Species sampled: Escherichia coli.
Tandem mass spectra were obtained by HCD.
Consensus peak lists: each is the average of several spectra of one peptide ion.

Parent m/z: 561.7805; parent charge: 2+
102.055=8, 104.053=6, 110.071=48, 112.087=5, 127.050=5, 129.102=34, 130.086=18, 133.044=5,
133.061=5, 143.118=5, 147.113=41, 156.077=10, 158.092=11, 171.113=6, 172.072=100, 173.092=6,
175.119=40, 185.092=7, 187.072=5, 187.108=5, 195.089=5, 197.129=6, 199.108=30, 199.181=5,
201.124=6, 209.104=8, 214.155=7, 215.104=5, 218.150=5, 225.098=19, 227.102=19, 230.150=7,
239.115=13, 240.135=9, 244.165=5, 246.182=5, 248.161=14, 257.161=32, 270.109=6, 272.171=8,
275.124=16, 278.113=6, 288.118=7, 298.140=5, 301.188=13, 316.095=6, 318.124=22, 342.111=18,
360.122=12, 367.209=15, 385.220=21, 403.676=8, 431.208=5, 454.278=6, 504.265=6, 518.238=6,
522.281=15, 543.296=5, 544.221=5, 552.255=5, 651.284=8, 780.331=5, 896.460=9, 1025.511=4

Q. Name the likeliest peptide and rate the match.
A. PEAGNAEHAVK (99%)

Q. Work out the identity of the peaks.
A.
147.113  y1
246.182  y2
454.278  y4
896.460  y9
1025.511  y10
227.102  b2
298.140  b3
403.676  b8++
129.102  y1-H2O
130.086  y1-NH3
199.108  a2
102.055  immonium E
110.071  immonium H

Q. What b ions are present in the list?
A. b2, b3 and b8.

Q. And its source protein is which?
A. Phosphoglucomutase (pgm, P36938), residues 31 to 41.

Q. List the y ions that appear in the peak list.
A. y1, y2, y4, y9 and y10.